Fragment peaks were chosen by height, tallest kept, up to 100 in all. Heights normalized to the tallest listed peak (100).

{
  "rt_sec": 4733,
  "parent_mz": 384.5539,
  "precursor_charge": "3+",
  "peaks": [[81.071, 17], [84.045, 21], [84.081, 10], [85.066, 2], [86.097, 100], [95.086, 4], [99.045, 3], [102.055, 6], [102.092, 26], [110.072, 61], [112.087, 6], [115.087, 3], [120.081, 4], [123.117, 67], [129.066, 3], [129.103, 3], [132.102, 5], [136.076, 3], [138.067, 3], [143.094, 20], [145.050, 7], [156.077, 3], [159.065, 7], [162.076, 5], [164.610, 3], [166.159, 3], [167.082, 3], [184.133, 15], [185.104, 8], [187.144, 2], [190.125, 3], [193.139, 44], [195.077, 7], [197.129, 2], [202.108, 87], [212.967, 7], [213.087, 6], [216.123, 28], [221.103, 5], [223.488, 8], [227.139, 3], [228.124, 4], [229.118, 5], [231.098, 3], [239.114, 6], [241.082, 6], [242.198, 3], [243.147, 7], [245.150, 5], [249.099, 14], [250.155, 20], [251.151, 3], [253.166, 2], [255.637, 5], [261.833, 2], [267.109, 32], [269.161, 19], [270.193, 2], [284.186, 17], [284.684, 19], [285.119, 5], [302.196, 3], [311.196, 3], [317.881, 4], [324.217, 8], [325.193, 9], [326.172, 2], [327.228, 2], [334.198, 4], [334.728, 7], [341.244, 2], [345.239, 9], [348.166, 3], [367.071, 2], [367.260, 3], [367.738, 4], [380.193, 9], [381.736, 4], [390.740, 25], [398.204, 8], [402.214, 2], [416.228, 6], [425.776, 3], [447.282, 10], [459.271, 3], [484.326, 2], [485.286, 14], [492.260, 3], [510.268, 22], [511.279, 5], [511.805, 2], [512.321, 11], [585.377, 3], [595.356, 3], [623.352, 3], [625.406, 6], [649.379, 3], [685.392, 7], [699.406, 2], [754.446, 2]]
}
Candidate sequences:
  EEIRILEHL (99%)
Chemical formula: C51H86N14O16
Calculated mass: 1150.6346 Da
Error: +4.5 ppm
Share of listed intensity explained: 32%
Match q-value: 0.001
Order not fixed by the main ion series: R4-L6
Fragment annotation: 84.045 [Imm-E-H2O], 86.097 [Imm-L/I], 102.055 [a1], 110.072 [Imm-H], 112.087 [Imm-R-NH3], 132.102 [y1], 231.098 [a2], 241.082 [b2-H2O], 251.151 [y2-H2O], 255.637 [b4-H2O++], 269.161 [y2], 380.193 [y3-H2O], 381.736 [y6-H2O++], 390.740 [y6++], 398.204 [y3], 447.282 [y7++], 510.268 [b4-H2O], 511.805 [y8++], 512.321 [EIRI internal], 623.352 [b5-H2O], 754.446 [b6]

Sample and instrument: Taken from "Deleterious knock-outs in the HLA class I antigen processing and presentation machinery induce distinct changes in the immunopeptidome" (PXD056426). The sample material stems from Homo sapiens. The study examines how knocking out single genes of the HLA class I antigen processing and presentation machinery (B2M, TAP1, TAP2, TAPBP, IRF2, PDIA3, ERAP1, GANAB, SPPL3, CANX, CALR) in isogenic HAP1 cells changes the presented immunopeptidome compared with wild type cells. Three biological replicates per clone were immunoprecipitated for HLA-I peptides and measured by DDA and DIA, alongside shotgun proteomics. Data were acquired on peptides that had not been treated with a protease. Precursors were fragmented using HCD; instrument: Q Exactive HF.